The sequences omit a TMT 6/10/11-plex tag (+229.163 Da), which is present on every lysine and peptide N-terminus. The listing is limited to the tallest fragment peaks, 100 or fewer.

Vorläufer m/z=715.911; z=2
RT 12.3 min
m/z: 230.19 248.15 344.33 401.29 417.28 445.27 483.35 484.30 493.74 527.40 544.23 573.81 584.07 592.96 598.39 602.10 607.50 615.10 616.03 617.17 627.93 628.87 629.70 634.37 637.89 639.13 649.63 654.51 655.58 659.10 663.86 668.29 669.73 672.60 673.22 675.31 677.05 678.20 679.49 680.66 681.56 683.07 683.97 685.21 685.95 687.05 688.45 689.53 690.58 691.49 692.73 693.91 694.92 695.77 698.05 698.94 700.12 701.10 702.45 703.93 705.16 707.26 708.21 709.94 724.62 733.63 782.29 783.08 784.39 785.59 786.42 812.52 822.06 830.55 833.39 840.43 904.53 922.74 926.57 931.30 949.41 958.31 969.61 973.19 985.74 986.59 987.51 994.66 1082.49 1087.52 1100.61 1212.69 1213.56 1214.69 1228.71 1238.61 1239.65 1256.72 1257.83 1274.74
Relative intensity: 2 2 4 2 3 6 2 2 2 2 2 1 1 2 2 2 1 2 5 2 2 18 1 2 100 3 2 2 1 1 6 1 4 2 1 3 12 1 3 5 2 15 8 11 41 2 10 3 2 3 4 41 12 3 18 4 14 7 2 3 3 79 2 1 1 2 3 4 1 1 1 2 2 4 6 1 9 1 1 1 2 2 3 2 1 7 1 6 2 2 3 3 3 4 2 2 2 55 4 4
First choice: NTPYQAPVRR - confident, 99%
Modifications: only the fixed ones; Formula: C60[13C]4H104N19[15N]O17; Monoisotopic mass: 1429.7993 Da; Cleavages seen: 6 of 9; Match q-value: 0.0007; Protein: Nuclear pore complex protein Nup153 (NUP153, P49790); Protein positions: 280-289; Measured neutral mass: 1429.807 Da; Order not fixed by the main ion series: P3-Q5, P7-V8
Assignments: 344.33 [b1], 417.28 [a2], 445.27 [b2], 598.39 [y5], 628.87 [b9++], 688.45 [b4-NH3], 689.53 [b4-NH3 M+1], 707.26 [precursor-H2O++], 833.39 [b5], 904.53 [b6], 969.61 [y8-NH3], 986.59 [y8], 987.51 [y8 M+1], 1100.61 [b8], 1239.65 [b9-NH3], 1256.72 [b9], 1257.83 [b9 M+1]

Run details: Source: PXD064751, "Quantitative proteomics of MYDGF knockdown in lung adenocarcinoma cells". The sample under study is from Homo sapiens. Proteolysis: trypsin. MS2 spectra: CID, acquired on Orbitrap Fusion Lumos. Low-resolution MS/MS; allow 0.5 m/z on fragment masses.